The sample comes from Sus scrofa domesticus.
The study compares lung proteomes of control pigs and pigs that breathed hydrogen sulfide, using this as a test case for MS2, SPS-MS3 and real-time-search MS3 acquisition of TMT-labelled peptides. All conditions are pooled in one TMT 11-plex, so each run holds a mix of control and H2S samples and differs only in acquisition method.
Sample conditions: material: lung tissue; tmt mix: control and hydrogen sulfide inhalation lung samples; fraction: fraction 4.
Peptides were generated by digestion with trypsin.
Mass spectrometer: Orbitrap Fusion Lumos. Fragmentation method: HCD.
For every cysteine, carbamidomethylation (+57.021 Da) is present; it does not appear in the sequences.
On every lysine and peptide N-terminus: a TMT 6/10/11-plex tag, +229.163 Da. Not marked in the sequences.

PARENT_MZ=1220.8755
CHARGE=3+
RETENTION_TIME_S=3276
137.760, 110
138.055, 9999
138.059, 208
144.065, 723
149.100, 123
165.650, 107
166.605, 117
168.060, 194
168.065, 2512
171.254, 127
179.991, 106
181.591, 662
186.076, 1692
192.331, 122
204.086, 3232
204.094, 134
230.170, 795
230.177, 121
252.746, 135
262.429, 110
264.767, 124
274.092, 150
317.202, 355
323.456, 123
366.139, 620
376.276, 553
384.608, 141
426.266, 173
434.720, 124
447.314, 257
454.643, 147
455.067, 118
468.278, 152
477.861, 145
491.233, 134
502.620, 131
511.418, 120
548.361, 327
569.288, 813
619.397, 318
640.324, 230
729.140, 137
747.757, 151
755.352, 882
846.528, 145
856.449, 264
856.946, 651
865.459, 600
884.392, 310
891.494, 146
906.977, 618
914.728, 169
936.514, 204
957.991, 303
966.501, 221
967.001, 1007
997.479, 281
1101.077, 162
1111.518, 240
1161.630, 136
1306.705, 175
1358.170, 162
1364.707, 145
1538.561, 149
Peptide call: SHDADELNATAK with an N-glycan of about 1931 Da, composition not settled
Match confidence: 90%
Precursor neutral mass: 3659.605 Da
Marked peaks: 376.276 -> y1 | 447.314 -> y2 | 548.361 -> y3 | 619.397 -> y4 | 846.528 -> y6 | 1161.630 -> y9 | 317.202 -> b1 | 569.288 -> b3 | 640.324 -> b4 | 755.352 -> b5 | 884.392 -> b6 | 997.479 -> b7 | 1111.518 -> b8 | 426.266 -> a2 | 138.055 -> ox HexNAc fragment | 144.065 -> ox HexNAc fragment | 168.065 -> ox HexNAc-2H2O | 186.076 -> ox HexNAc-H2O | 204.086 -> ox HexNAc | 366.139 -> ox HexHexNAc | 865.459 -> Y0(2+) | 967.001 -> Y1(2+) | 230.170 -> whole tag